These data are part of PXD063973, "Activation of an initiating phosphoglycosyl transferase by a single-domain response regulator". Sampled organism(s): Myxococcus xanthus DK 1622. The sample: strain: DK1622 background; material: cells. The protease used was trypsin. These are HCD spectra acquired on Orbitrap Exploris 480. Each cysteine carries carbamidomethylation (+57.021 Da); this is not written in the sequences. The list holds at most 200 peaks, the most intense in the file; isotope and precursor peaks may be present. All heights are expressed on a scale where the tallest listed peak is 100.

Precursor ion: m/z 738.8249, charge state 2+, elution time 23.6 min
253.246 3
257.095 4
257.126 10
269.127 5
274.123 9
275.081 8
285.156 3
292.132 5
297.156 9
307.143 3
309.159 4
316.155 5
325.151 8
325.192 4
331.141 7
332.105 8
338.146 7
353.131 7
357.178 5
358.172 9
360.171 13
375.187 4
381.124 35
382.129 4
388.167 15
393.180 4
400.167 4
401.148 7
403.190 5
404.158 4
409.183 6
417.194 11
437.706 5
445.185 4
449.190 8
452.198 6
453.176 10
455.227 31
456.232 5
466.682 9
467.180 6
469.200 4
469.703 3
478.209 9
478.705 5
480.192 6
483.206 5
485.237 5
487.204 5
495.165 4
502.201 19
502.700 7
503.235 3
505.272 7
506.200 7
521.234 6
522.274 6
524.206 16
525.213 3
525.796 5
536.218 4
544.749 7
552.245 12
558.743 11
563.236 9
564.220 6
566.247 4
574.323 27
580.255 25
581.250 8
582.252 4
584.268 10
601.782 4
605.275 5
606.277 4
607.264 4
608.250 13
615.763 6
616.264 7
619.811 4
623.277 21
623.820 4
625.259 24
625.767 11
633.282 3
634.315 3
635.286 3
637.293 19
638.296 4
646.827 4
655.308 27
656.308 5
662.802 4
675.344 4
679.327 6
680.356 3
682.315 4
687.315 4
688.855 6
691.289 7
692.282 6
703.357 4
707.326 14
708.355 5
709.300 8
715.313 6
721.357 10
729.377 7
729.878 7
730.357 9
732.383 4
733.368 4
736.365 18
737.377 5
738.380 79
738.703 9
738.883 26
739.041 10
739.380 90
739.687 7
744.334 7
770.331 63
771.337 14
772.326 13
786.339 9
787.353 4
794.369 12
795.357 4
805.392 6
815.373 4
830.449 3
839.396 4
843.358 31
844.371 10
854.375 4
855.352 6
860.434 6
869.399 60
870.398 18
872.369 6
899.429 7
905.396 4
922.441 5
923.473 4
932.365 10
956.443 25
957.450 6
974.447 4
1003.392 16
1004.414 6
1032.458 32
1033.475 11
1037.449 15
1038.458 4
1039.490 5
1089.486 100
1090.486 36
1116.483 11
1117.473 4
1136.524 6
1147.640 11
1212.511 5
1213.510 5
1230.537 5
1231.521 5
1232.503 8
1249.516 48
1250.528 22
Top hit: GGICGYVDAEHALD (confidence 99%)
Modifications: only the fixed ones; Molecular formula: C62H93N17O23S; Error: +0.1 ppm; Cleavages seen: 10 of 13; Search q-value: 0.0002; Neutral mass: 1475.635 Da
Annotated peaks:
y4: 455.227
y5: 584.268
y6: 655.308
y7: 770.331
y8: 869.399
y9: 1032.458
y10: 1089.486
y11: 1249.516
y11(2+): 625.259
b4: 388.167
b5: 445.185
b6: 608.250
b7: 707.326
b11(2+): 580.255
b12: 1230.537
b12(2+): 615.763
y5-18: 566.247
y6-18: 637.293
y11-18: 1231.521
y11-18(2+): 616.264
b10-18: 1004.414
b12-18: 1212.511
a4: 360.171
a5: 417.194
a7: 679.327
internal-IC: 274.123
internal-GIC: 331.141
internal-AEH: 338.146
internal-CGY: 381.124
internal-AEHA: 409.183
internal-DAEH: 453.176
internal-CGYV: 480.192
internal-CGY M+1: 382.129
y4 M+1: 456.232
y6-18 M+1: 638.296
y6 M+1: 656.308
y7 M+1: 771.337
y8 M+1: 870.398
y10 M+1: 1090.486
b12-18 M+1: 1213.510
y11 M+1: 1250.528